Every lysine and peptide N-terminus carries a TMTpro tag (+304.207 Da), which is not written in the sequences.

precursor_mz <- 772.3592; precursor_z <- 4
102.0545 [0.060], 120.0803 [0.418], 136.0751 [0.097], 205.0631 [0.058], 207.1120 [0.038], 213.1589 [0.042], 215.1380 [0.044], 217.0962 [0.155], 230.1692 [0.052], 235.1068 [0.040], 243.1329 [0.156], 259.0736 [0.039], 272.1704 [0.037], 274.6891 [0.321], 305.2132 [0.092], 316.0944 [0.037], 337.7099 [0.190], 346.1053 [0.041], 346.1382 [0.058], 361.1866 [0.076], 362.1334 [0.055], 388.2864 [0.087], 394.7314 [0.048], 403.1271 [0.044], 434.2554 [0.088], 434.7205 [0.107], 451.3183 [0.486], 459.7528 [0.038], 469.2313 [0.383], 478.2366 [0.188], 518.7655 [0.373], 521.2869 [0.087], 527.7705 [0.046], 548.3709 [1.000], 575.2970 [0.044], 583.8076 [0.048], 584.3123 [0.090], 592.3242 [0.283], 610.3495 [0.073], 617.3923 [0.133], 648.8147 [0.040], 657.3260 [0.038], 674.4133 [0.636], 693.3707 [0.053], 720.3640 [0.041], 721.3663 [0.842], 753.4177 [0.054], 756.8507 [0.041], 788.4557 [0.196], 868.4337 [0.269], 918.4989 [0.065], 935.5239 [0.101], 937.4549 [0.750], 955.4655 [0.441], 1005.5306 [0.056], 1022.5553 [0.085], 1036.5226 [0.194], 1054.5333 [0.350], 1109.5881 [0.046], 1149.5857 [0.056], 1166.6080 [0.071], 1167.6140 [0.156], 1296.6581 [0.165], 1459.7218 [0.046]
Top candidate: ESAEFSVLEYSEM[+15.9949]GSSFNGS[+79.9663]PK
Certainty: firm
Other contenders: none close
Elemental formula: C119[13C]14H203N26[15N]4O49PS; Monoisotopic mass: 3085.4125 Da; Error: -1.5 ppm; Matched intensity: 79%; Backbone bonds with an ion: 12 of 21; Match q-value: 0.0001
Ion assignments: 102.05 imm E; 120.08 imm F; 136.08 imm Y; 205.06 int. M[+15.9949]G; 207.11 int. FS-CO; 213.16 int. VL; 215.14 int. LE-CO; 217.10 int. FS-H2O; 235.11 int. FS; 243.13 int. LE; 274.69 y2^2; 305.21 whole tag; 337.71 y4-H3PO4^2; 394.73 y5-H3PO4^2; 434.26 b1; 451.32 y1; 521.29 b2; 548.37 y2; 583.81 y9-H3PO4^2; 592.32 b3; 617.39 y3-H3PO4; 657.33 y10-H3PO4^2; 674.41 y4-H3PO4; 693.37 a4; 721.37 b4; 788.46 y5-H3PO4; 868.43 b5; 935.52 y6-H3PO4; 937.45 b6-H2O; 955.47 b6; 1022.56 y7-H3PO4; 1036.52 b7-H2O; 1054.53 b7; 1109.59 y8-H3PO4; 1166.61 y9-H3PO4; 1167.61 b8; 1296.66 b9; 1459.72 b10

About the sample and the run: Sample details: fraction: 1. Proteins were digested with trypsin. Fragmentation was carried out by HCD.